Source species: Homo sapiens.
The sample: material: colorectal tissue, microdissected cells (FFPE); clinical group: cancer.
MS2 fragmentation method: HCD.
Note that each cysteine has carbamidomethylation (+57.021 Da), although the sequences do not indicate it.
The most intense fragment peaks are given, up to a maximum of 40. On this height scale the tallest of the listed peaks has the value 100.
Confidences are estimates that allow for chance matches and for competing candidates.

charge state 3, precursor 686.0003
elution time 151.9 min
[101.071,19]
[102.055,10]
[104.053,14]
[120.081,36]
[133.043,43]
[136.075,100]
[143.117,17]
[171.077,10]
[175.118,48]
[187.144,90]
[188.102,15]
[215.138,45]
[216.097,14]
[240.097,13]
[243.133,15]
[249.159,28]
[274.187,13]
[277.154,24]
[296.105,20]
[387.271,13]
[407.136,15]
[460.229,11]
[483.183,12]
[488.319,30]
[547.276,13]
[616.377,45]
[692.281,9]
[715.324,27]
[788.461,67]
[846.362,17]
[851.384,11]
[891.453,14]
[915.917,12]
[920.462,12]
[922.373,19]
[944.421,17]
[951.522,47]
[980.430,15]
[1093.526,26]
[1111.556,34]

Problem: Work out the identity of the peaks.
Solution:
- y1, 175.118
- y2, 274.187
- y3, 387.271
- y4, 488.319
- y5, 616.377
- y7, 788.461
- y8, 951.522
- y9, 1111.556
- b2, 215.138
- b6, 715.324
- b7, 846.362
- y9-H2O^2, 547.276
- a2, 187.144
- LE internal, 243.133
- imm(Q), 101.071
- imm(E), 102.055
- imm(M), 104.053
- imm(C(cam)), 133.043
- imm(Y), 136.075

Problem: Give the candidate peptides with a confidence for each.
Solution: TLEQQDMVCYTAQTLVR 99%

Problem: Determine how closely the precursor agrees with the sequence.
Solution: theoretical_mz=685.9994; error=+1.2 ppm.

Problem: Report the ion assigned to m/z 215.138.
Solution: m/z 215.138 is b2: the first 2 residues (TL), charge 1+.

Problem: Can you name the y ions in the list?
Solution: y1, y2, y3, y4, y5, y7, y8 and y9.

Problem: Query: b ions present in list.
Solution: b2, b6 and b7.